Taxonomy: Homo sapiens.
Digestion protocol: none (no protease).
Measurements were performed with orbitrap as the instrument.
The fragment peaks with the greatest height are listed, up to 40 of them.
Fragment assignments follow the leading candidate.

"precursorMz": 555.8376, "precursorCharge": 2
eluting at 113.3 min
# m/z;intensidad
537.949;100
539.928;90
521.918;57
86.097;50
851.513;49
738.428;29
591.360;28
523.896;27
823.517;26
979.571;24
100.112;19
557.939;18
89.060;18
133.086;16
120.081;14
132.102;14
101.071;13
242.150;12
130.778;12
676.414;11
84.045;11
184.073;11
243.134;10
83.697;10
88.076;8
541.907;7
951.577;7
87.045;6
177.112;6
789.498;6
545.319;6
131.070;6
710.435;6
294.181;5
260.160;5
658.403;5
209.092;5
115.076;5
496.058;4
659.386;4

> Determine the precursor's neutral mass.
1109.661 Da, where the mass equals 2 times (m/z − 1.00728).

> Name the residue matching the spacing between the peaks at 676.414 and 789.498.
The gap comes to 113.084. The residue that fits is leucine or isoleucine (L/I), residue mass 113.084.

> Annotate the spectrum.
132.10 → y1 +L
260.16 → y2 +Q
676.41 → y5 +RFL
789.50 → y6 +L
209.09 → b2 +(-17.03)-QP
591.36 → b5 +ILR
738.43 → b6 +F
851.51 → b7 +L
979.57 → b8 +Q
242.15 → y2-18
243.13 → y2-17
659.39 → y5-17
84.05 → a1
294.18 → a3
710.44 → a6
823.52 → a7
951.58 → a8
545.32 → int. RFLQ
86.10 → immonium L/I
101.07 → immonium Q
120.08 → immonium F

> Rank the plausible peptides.
(-17.03)-QPILRFLQL (firm, 99%)

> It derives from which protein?
Inositol 1,4,5-trisphosphate-gated calcium channel ITPR1 (ITPR1, Q14643), residues 1975 to 1983 (shared; other genes: 2).

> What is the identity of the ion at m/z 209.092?
The ion b2 gives the peak at m/z 209.092; it corresponds to the first 2 residues (QP), charge 1+.

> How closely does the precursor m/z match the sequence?
Referenced to the computed m/z of 555.8371, the error is +0.8 ppm.

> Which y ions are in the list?
y1, y2, y5 and y6.